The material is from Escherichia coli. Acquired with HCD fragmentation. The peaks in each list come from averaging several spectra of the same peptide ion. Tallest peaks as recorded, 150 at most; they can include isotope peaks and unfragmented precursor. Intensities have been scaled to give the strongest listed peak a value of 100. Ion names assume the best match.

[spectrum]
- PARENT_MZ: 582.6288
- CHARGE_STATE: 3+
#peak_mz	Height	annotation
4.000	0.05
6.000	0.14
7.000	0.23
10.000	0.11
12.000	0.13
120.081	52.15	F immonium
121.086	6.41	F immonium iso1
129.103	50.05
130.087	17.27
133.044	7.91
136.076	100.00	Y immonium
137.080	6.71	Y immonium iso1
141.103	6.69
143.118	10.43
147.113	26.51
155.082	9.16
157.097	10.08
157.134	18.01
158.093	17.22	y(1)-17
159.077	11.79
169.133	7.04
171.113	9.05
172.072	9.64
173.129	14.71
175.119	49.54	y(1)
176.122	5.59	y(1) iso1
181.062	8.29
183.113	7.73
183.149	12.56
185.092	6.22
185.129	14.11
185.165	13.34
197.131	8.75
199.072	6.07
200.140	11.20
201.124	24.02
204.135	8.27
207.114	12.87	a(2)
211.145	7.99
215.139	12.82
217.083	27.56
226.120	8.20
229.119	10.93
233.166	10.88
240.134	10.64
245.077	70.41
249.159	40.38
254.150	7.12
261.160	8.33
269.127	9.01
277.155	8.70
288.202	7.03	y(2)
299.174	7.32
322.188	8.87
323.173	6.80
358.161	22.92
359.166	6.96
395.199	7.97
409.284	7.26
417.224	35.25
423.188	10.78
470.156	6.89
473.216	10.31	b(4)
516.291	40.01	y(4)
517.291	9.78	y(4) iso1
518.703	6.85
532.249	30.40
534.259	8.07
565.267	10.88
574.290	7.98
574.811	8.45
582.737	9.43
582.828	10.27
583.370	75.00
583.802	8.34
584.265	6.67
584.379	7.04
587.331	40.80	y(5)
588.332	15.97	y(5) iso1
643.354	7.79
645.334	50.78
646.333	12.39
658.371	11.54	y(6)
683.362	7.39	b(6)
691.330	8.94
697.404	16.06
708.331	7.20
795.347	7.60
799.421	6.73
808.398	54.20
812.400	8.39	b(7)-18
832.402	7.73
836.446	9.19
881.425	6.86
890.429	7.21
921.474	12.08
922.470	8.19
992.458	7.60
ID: YATHPIFSGNAANNLR (90%)
PTMs: none | Calculated monoisotopic mass: 1744.8645 Da | Share of listed intensity explained: 27% | Bonds covered: 7 of 15 | From protein: Ribose-phosphate pyrophosphokinase (prs, P0A717) | Protein positions: 247-262